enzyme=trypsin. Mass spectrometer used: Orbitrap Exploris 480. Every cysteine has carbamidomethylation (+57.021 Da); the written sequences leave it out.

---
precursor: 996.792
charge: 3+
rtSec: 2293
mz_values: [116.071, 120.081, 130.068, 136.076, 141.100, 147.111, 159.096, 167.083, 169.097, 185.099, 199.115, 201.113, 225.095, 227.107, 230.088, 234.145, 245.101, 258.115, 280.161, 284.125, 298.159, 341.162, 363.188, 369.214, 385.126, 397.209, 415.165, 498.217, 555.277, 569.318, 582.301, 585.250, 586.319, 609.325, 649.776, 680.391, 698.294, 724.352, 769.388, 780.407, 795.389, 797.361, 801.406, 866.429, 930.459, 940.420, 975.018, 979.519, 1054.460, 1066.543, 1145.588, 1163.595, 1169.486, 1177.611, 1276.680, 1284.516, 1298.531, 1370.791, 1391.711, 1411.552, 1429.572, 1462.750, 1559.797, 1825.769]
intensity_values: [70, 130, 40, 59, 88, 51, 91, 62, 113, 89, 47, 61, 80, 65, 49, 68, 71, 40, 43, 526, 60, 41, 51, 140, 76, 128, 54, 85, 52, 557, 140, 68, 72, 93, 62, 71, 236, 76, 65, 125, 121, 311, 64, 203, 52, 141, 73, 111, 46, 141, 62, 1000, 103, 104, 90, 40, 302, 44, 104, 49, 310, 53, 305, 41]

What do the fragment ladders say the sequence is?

Precursor m/z = 996.792, charge = 3+, neutral mass = 2987.354 Da.

Here is the y series, read from the C-terminus and starting from water plus a proton (19.018):
y1 147.111: +128.093 = K
y2 234.145: +87.034 = S
y3 363.188: +129.043 = E
y5 609.325: +246.137 = a gap (could be F + V, in either order)
y6 724.352: +115.027 = D
y7 795.389: +71.037 = A
y8 866.429: +71.040 = A
y9 979.519: +113.090 = L/I
y10 1066.543: +87.024 = S
y11 1163.595: +97.052 = P
y12 1276.680: +113.085 = L/I
y13 1391.711: +115.031 = D
y14 1462.750: +71.039 = A
y15 1559.797: +97.047 = P
Spacing between the final y ion and MH+: 1428.56 = an unread stretch

b ladder, read from the N-terminal end, beginning with a proton (1.007):
b2 225.095: +224.088 = a gap (could be H + S, in either order)
b3 385.126: +160.031 = C(+57.02)
b4 498.217: +113.091 = L/I
b6 698.294: +200.077 = a gap (could be A + E, in either order)
b7 797.361: +99.067 = V
b8 940.420: +143.059 = E(+14.02)
b9 1054.460: +114.040 = N
b10 1169.486: +115.026 = D
b11 1298.531: +129.045 = E
b12 1429.572: +131.041 = M
b? 1825.769: +396.197 = an unread stretch

These steps get as far as [gap 224.088]CL[gap 200.077]VE(me)NDEMPADLPSLAAD[gap 246.137]ESK, leaving the gaps open. L stands for leucine or isoleucine, which have the same mass.

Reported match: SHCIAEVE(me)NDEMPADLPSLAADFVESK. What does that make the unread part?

SH weighs 224.091, for the gap of 224.088.
AE weighs 200.080, for the gap of 200.077.
FV weighs 246.137, for the gap of 246.137.
The peptide's calculated mass is 2987.353 Da.

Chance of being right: 90%
Assigned peaks: 120.081 -> Imm-F; 147.111 -> y1; 169.097 -> internal PA; 225.095 -> b2; 234.145 -> y2; 284.125 -> internal PAD; 363.188 -> y3; 369.214 -> internal PSLA; 385.126 -> b3; 397.209 -> internal PADL; 415.165 -> internal MPAD; 498.217 -> b4; 555.277 -> internal PSLAAD; 582.301 -> y11^2; 585.250 -> b10^2; 609.325 -> y5; 649.776 -> b11^2; 698.294 -> b6; 724.352 -> y6; 780.407 -> y15^2; 795.389 -> y7; 797.361 -> b7; 866.429 -> y8; 940.420 -> b8; 979.519 -> y9; 1054.460 -> b9; 1066.543 -> y10; 1145.588 -> y11-H2O; 1163.595 -> y11; 1169.486 -> b10; 1276.680 -> y12; 1298.531 -> b11; 1391.711 -> y13; 1411.552 -> b12-H2O; 1429.572 -> b12; 1462.750 -> y14; 1559.797 -> y15; 1825.769 -> b16